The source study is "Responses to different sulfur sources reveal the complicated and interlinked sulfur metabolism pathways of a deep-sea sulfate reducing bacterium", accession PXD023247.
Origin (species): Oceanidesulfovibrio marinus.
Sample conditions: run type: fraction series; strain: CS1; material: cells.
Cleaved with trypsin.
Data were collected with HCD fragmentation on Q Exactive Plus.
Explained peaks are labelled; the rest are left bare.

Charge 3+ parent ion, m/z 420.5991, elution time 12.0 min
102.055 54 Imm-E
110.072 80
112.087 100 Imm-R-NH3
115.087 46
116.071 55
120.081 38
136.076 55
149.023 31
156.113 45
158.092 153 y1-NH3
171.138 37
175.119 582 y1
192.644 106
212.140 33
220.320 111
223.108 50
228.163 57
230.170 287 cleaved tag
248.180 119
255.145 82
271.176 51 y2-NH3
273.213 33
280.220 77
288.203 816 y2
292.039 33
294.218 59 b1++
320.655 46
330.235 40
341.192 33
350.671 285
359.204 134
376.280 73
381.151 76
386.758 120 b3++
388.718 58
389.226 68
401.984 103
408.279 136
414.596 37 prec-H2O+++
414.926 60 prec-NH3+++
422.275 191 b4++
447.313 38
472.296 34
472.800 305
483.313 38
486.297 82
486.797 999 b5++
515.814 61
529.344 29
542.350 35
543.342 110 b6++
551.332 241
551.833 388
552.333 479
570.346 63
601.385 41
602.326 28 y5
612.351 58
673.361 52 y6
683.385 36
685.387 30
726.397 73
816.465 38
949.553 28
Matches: {"[+229.1629]-K[+229.1629]ANAELR": "confident"}
Intensity explained: 47%; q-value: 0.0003; Protein match: OmpH family outer membrane protein (DQK91_20255, A0A6P1ZAS1); Location: 42-48; Precursor neutral mass: 1258.775 Da